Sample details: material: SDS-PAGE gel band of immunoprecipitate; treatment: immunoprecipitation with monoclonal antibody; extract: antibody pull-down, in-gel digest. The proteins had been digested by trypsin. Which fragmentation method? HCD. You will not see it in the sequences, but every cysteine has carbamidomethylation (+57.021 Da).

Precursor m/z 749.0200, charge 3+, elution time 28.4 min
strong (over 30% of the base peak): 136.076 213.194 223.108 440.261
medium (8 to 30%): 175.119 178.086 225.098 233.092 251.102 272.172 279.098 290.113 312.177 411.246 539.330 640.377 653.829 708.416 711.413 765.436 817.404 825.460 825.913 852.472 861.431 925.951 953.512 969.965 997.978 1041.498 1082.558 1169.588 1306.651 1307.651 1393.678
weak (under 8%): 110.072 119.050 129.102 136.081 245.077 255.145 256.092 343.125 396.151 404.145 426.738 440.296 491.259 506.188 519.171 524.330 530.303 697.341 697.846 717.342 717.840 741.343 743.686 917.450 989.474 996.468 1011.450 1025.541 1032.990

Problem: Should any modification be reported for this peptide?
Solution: Modifications to report: none.

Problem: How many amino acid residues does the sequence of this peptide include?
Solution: 22 residues in total.

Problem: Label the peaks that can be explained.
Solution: 110.07 imm(H), 136.08 imm(Y), 175.12 y1, 223.11 a2, 225.10 internal SH, 233.09 b2-H2O, 251.10 b2, 255.15 y2-NH3, 272.17 y2, 290.11 b3-H2O, 312.18 y6-NH3^2+, 440.26 y4, 506.19 b5-H2O, 539.33 y5, 640.38 y6, 653.83 y12^2+, 697.34 y13^2+, 697.85 y13^2+ isotope, 711.41 y7, 817.40 y16-NH3^2+, 825.46 y8, 825.91 y16^2+, 861.43 y17^2+, 925.95 y18^2+, 953.51 y9, 989.47 y20-NH3^2+, 997.98 y20^2+, 1032.99 y21-NH3^2+, 1041.50 y21^2+, 1082.56 y10, 1169.59 y11, 1306.65 y12, 1307.65 y12 isotope, 1393.68 y13

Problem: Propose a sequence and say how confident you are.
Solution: YSGSEAGSLSHSEQNATVPAPR (almost certain, 99%)

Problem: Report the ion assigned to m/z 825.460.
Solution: m/z: 825.460 | Ion: y8 | Description: the last 8 residues (NATVPAPR), charge 1+

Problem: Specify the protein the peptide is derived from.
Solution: Protein phosphatase Slingshot homolog 2 (SSH2, Q76I76, Homo sapiens), residues 937 to 958.

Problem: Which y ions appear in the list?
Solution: y1, y2, y4, y5, y6, y7, y8, y9, y10, y11, y12, y13, y16, y17, y18, y20 and y21.

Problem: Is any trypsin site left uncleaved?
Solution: No.